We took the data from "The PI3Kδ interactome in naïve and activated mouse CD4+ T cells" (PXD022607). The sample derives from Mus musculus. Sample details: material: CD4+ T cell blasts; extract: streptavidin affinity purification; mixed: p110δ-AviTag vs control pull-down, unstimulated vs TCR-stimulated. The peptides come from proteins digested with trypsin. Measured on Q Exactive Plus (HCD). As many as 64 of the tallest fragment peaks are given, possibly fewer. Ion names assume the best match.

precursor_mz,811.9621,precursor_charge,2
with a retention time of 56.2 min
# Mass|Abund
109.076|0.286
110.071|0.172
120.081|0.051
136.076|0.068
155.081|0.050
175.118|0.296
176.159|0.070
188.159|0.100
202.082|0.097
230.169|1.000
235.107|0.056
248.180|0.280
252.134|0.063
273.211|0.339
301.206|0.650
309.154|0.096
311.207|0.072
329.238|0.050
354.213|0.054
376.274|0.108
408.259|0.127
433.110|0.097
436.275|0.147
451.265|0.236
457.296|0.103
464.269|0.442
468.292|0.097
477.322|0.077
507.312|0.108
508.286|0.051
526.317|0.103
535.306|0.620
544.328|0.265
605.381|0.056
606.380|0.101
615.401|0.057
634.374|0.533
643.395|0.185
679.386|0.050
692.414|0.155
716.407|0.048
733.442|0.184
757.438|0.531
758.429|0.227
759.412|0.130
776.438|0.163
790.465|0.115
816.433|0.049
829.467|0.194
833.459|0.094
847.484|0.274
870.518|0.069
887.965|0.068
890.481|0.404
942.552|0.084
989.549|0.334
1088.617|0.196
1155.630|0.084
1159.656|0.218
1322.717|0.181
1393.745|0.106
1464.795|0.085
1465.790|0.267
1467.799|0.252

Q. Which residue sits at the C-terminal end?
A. R (arginine).

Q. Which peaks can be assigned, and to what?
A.
ion	m/z
cleaved tag	230.169
b1	301.206
b3	535.306
b4	634.374
b2	464.269
y10	890.481
a1	273.211
y11	989.549
y1	175.118
b7	847.484
y4-NH3	451.265
y13	1159.656
y12	1088.617
b7-H2O	829.467
b5	733.442
y14	1322.717
y8	776.438
a2	436.275
y8-NH3	759.412
b6	790.465
a3	507.312
a4	606.380
y4	468.292
int GGPP	309.154
y9	833.459
b11	1155.630
Imm-Y	136.076
int GPP	252.134
int YA	235.107
y3-NH3	354.213
y5-NH3	508.286
y7	679.386
int GP	155.081
y9-NH3	816.433

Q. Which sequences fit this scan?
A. [TMT6plex]-AYAVVGGPPGGPPVR
Confidence: 99%

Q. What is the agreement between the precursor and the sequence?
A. Theory gives m/z 811.9644; the error is then -2.9 ppm.

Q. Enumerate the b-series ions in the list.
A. b1, b2, b3, b4, b5, b6, b7 and b11.

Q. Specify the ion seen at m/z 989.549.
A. The peak at m/z 989.549 is the ion y11, which here means the last 11 residues (VGGPPGGPPVR), charge 1+.